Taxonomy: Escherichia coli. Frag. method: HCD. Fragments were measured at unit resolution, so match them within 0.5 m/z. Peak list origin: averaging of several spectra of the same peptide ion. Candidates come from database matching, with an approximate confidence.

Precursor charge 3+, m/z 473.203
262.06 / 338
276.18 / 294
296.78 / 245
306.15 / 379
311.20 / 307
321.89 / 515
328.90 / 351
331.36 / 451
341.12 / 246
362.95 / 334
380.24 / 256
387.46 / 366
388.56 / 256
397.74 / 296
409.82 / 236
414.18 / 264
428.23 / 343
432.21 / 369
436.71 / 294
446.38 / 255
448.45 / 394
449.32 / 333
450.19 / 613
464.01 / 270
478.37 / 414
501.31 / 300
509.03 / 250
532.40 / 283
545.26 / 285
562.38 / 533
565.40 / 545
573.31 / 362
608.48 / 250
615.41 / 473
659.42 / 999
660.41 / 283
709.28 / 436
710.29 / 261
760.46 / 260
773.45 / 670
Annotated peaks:
306.15  y2
448.45  y4
562.38  y5
659.42  y6
615.41  b6
380.24  b8++
545.26  y5-NH3
660.41  y6 isotope
Best match: DAHSGM[Oxidation]SGPNAAMR
ID confidence: highly likely, 90%
Modified residues: oxidation on M6 | Chemical formula: C54H88N20O21S2 | Calculated mass: 1416.5874 Da | Explained intensity: 25% | Bond coverage: 5 of 13